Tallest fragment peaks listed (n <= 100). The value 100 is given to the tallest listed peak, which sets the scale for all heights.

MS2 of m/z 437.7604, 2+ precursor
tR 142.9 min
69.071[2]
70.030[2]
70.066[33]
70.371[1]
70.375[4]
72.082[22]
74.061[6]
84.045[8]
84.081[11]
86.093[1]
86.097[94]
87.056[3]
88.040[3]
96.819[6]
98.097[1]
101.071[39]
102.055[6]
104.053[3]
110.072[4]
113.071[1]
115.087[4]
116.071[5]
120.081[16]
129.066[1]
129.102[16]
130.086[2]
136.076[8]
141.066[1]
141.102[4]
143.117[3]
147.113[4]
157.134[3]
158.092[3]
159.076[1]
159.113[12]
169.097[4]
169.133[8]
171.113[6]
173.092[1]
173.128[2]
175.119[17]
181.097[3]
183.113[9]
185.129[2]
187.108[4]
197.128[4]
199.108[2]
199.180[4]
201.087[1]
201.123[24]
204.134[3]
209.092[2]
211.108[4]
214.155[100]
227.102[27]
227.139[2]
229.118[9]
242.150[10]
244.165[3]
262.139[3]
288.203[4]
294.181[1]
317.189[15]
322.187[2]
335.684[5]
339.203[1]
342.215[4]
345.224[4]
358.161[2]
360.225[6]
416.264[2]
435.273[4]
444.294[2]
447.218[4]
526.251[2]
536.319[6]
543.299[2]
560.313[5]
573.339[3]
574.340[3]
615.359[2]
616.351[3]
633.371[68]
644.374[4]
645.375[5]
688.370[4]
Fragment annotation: 70.066 (imm(P)); 74.061 (imm(T)); 86.097 (imm(L/I)); 101.071 (a1+); 120.081 (imm(F)); 129.066 (b1+); 158.092 (y1-NH3+); 171.113 (internal PT-CO); 175.119 (y1+); 181.097 (internal PT-H2O); 199.108 (internal PT); 214.155 (a2+); 242.150 (b2+); 317.189 (y5++); 322.187 (y2+); 339.203 (b3+); 435.273 (y3+); 536.319 (y4+); 615.359 (y5-H2O+); 616.351 (y5-NH3+); 633.371 (y5+)
Leading candidate: (cam)-ALPTLFR - 80%; alternatively something else - 20%
Precursor neutral mass: 873.506 Da

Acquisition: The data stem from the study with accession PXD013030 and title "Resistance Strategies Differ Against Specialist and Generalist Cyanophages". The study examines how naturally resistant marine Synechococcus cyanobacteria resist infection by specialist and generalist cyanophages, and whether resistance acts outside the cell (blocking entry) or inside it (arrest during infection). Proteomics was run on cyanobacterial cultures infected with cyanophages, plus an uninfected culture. Recorded for this sample: organism: Synechococcus; treatment: uninfected. Protease for the digest: trypsin. How were the spectra acquired? On Q Exactive, using HCD.